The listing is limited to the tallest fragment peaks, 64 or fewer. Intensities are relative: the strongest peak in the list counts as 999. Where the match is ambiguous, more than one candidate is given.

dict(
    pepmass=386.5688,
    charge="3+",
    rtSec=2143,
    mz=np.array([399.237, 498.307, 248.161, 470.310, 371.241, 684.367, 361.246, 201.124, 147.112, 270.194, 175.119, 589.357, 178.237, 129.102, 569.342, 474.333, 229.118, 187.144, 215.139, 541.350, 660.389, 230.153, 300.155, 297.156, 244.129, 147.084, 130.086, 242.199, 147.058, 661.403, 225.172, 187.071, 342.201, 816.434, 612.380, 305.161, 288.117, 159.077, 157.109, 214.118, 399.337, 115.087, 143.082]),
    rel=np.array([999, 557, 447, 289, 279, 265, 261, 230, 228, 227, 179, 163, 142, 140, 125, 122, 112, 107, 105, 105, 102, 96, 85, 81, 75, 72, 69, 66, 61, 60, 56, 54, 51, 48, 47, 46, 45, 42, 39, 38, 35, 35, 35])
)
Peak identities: y1 +K at 147.112, y2 +T at 248.161, y3 +L at 361.246, y4 +I at 474.333, y5 +D at 589.357, y6 +A at 660.389, b2 +RL at 270.194, b3 +E at 399.237, b4 +V at 498.307, b5 +A at 569.342, b6 +D at 684.367, y1-H2O at 129.102, y1-NH3 at 130.086, y2-H2O at 230.153, a2 at 242.199, a3 at 371.241, a4 at 470.310, a5 at 541.350, internal AD-CO at 159.077, internal AD at 187.071, internal LT-CO at 187.144, internal EV-CO at 201.124, internal LT at 215.139, internal EV at 229.118, internal EVA at 300.155, internal LEV at 342.201
Candidates, best first:
* RLEVADILTK [99%]
Mods: none
Molecular formula: C51H92N14O16
Backbone bonds with an ion: 8 of 9
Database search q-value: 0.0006
Observed mass: 1156.685 Da

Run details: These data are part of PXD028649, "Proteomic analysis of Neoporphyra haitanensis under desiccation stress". The sample derives from Pyropia haitanensis. Sample conditions: material: thalli; treatment: hydrated (control). The peptides result from digestion with trypsin. Instrument and fragmentation method: Orbitrap Fusion Lumos, HCD.